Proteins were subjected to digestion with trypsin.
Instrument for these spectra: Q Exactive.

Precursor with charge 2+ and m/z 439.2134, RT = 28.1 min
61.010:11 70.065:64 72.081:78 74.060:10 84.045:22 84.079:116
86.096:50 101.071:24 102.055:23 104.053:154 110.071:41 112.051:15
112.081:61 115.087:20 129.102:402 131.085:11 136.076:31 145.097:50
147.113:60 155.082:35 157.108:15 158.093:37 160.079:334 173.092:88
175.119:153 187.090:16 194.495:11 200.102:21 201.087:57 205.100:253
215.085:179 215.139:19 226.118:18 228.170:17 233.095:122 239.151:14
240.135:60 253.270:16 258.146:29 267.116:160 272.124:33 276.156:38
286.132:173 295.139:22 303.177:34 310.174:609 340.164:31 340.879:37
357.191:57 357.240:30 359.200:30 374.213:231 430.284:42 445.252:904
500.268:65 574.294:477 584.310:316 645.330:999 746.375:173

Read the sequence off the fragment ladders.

Precursor neutral mass is 876.412 Da (m/z 439.2134, charge state 2+).

y series (read from the C-terminus; start 19.018, water plus a proton):
y1 175.119: +156.101 = R
y2 303.177: +128.058 = Q
y3 374.213: +71.036 = A
y4 445.252: +71.039 = A
y5 574.294: +129.042 = E
y6 645.330: +71.036 = A
y7 746.375: +101.045 = T
Last y ion to MH+: 131.04 = M

Match = MTAEAAQR, mass (calc.) = 876.412 Da.

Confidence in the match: 0.99
Fragment assignments: 175.119: y(1), 303.177: y(2), 374.213: y(3), 445.252: y(4), 574.294: y(5), 645.330: y(6), 746.375: y(7), 233.095: b(2), 157.108: y(1)-H2O, 158.093: y(1)-NH3, 357.191: y(3)-NH3, 215.085: b(2)-H2O, 205.100: a(2), 145.097: internal TA-CO, 155.082: internal TA-H2O, 173.092: internal TA, 200.102: internal AQ, 201.087: internal AE, 272.124: internal AEA, 74.060: Imm-T, 84.045: Imm-E-H2O, 101.071: Imm-Q, 102.055: Imm-E, 104.053: Imm-M